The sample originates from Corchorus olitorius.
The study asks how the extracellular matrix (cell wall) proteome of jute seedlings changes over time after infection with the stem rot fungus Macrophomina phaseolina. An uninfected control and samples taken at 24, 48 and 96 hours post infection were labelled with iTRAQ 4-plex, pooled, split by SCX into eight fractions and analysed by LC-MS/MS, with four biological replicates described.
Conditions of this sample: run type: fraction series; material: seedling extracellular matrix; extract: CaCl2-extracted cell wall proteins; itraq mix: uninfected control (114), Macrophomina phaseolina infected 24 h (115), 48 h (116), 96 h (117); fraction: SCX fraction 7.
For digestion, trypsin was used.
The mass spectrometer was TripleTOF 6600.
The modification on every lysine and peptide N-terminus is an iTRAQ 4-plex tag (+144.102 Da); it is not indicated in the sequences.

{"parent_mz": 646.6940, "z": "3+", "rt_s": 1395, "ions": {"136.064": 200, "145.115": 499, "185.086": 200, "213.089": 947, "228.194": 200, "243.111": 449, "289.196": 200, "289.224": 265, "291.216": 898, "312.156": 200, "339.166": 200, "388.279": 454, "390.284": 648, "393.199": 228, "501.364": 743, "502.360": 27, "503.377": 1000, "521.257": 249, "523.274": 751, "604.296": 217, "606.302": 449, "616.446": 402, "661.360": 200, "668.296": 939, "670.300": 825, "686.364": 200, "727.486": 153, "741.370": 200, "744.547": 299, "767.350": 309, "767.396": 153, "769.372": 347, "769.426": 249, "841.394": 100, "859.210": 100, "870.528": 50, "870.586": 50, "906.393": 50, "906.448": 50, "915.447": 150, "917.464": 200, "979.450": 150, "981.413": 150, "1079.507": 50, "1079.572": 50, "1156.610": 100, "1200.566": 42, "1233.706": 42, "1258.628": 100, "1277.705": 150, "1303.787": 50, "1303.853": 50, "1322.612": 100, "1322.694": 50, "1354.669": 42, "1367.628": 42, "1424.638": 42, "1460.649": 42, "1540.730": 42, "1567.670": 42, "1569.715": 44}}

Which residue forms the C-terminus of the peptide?
Lysine (K)

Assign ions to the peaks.
- y1+, 291.216
- y2+, 390.284
- y3+, 503.377
- y4+, 616.446
- b4+, 523.274
- b5+, 670.300
- b6+, 769.372
- b8+, 981.413
- b11+, 1322.612
- y5-NH3+, 727.486
- b5-CH4SO+, 606.302
- b8-CH4SO+, 917.464
- b11-CH4SO+, 1258.628
- a6+, 741.370
- int(VPD), 312.156

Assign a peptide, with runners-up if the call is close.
{"YTGGM[Oxidation]VPDVNQIIVK": "99%"}

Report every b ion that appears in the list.
b4, b5, b6, b8 and b11.

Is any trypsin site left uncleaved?
Count: 0.

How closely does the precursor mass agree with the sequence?
From the calculated m/z, 646.6918, an error of +3.4 ppm follows.